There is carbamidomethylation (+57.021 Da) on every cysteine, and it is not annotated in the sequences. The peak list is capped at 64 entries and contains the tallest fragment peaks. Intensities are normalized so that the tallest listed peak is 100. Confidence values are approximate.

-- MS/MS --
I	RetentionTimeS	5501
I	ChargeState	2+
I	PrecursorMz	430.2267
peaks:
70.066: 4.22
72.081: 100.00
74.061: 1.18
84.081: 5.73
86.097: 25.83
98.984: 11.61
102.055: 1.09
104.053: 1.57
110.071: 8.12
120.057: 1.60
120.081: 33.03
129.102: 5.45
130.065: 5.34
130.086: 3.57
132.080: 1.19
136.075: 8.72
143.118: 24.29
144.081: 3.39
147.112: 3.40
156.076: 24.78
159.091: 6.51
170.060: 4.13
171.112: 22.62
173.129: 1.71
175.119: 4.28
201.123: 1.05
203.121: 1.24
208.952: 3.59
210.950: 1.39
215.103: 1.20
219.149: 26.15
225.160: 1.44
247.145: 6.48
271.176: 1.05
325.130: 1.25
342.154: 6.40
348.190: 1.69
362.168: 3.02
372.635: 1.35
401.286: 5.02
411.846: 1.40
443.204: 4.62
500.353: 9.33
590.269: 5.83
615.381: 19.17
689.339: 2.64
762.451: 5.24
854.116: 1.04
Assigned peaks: 156.08: y1 +H; 342.15: y2 +W; 443.20: y3 +T; 590.27: y4 +F; 689.34: y5 +V; 171.11: b2 +VA; 143.12: a2; 219.15: int(VF-28); 247.15: int(VF); 348.19: int(VFT); 72.08: immonium V; 74.06: immonium T; 110.07: immonium H; 120.08: immonium F; 159.09: immonium W
Rank 1: VAVFTWH
Posterior probability: 0.98
PTMs: none
Elemental formula: C43H58N10O9
Error: +0.0 ppm
Share of listed intensity explained: 65%
Protein: Polyribonucleotide 5'-hydroxyl-kinase Clp1 (CLP1, Q92989)
Position in protein: 63-69
Taxon: Homo sapiens
Residues whose order the peaks leave open: V1-A2

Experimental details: The analysed material came from Homo sapiens. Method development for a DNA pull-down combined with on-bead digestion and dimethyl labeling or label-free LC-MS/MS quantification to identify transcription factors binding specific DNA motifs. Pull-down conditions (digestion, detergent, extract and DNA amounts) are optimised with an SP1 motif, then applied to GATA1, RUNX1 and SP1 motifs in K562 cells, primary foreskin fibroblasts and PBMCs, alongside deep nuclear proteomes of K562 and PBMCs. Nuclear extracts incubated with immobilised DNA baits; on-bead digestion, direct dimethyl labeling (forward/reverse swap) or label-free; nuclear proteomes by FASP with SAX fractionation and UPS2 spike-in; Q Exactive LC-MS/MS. Sample details: strain: K562; treatment: none (nuclear proteome); extract: nuclear extract, FASP digest; method: label-free, SAX fractionation; fraction: SAX pH 5. Fragmentation was carried out by HCD.